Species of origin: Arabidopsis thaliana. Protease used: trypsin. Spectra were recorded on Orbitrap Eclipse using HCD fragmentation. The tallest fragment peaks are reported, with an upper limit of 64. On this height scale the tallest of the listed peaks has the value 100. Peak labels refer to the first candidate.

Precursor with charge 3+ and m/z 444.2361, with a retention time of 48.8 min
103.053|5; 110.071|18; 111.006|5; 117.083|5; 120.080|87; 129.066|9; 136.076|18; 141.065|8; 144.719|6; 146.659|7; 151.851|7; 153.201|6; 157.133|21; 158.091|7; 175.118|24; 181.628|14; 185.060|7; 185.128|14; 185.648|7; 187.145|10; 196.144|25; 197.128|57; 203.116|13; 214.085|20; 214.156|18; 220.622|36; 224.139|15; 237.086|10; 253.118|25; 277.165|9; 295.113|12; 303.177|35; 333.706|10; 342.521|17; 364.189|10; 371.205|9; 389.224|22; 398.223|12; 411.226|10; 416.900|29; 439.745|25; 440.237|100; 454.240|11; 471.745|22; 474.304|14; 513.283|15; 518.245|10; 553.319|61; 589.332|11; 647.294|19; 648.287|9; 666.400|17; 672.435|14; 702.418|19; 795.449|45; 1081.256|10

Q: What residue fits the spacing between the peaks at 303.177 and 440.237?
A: The residue matching the gap of 137.060 is histidine (H), residue mass 137.059.

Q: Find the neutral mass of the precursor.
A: The value is 1329.686 Da, the product of (m/z − 1.00728) and 3.

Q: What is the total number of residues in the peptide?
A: Number of residues: 10.

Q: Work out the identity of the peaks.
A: 110.071 [immonium H] | 120.080 [immonium F] | 158.091 [y1-NH3] | 175.118 [y1] | 214.156 [a2] | 220.622 [y3 2+] | 224.139 [b2-H2O] | 277.165 [y4 2+] | 295.113 [int FM(ox)] | 303.177 [y2] | 333.706 [y5 2+] | 371.205 [b3-H2O] | 389.224 [b3] | 398.223 [y6 2+] | 439.745 [y7-CH4SO 2+] | 440.237 [y3] | 471.745 [y7 2+] | 518.245 [b4-H2O] | 553.319 [y4] | 647.294 [b5-H2O] | 666.400 [y5] | 795.449 [y6]

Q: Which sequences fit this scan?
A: QLFM(ox)ELLHQR (confidence 0.99)

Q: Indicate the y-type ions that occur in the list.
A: y1, y2, y3, y4, y5, y6 and y7.

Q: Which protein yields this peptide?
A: GYF domain-containing protein (At1g24300, F4I983), residues 1176 to 1185; it is shared, with other genes numbering 10.

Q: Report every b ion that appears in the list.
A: b3.

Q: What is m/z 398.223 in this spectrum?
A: The peak at m/z 398.223 comes from y6 2+, that is, the last 6 residues (ELLHQR), charge 2+.